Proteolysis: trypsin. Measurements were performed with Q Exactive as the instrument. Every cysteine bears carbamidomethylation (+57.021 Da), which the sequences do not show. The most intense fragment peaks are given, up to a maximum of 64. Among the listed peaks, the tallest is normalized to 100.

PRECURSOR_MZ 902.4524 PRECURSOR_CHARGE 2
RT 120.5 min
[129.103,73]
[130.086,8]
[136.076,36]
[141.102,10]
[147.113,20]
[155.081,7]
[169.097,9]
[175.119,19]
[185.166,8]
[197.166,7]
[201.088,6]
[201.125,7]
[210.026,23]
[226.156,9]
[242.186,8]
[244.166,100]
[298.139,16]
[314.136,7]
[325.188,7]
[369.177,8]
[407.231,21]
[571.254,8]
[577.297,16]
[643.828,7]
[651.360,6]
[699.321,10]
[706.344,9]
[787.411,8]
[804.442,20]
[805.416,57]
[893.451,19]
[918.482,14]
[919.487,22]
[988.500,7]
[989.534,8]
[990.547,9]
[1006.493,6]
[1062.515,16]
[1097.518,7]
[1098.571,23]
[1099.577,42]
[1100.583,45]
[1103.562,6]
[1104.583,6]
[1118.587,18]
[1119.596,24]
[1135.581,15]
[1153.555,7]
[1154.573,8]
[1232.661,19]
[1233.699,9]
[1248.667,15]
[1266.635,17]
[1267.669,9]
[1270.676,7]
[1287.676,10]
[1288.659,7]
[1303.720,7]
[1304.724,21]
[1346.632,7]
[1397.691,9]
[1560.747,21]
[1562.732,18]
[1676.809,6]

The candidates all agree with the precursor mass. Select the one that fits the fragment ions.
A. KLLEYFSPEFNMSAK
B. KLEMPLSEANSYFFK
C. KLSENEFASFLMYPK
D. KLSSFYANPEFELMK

The answer is C.

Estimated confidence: very high, 99%
Ion assignments: 244.17 (y2); 129.10 (y1-H2O); 136.08 (Y immonium); 1560.75 (b13); 407.23 (y3); 147.11 (y1); 893.45 (prec-H2O^2+); 1562.73 (y13); 1266.64 (b11); 1397.69 (b12); 226.16 (y2-H2O); 242.19 (b2); 130.09 (y1-NH3); 1346.63 (y11); 1153.56 (b10); 1006.49 (b9); 1103.56 (y9); 651.36 (y5)